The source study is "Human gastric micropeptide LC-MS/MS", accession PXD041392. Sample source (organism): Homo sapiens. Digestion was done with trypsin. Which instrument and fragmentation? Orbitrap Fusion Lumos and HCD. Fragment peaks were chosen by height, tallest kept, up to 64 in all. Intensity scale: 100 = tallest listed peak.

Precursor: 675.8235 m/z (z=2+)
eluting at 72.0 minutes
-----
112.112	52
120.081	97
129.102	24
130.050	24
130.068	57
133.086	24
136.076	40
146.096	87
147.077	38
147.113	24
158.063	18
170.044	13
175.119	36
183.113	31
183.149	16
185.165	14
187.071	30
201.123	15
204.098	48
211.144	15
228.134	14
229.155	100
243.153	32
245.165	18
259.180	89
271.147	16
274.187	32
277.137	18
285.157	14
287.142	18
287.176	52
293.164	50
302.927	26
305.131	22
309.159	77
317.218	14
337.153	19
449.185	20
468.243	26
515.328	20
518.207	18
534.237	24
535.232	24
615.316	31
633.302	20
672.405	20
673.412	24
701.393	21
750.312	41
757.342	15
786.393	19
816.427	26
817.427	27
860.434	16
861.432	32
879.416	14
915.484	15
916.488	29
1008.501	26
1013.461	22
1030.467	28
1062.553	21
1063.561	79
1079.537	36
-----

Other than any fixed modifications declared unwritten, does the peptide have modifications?
Yes. To be listed: an acetaldehyde adduct on the N-terminus.

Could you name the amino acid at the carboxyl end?
That is glutamine (Q).

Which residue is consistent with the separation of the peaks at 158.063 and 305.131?
Spacing 147.068 -> phenylalanine (F), residue mass 147.068.

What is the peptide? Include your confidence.
[Delta:H(2)C(2)]-MFGSSVDLGNLGQ, probable, 90%

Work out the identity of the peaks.
immonium F 120.08 | y1-NH3+ 130.05 | a1+ 130.07 | y1+ 147.08 | b1+ 158.06 | y2-NH3+ 187.07 | y2+ 204.10 | a2+ 277.14 | internal-LGN 285.16 | b2+ 305.13 | b4+ 449.19 | b5-H2O+ 518.21 | b7+ 750.31

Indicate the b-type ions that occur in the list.
b1, b2, b4 and b7.

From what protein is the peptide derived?
cAMP-dependent protein kinase type II-alpha regulatory subunit (PRKAR2A, P13861), residues 392 to 404.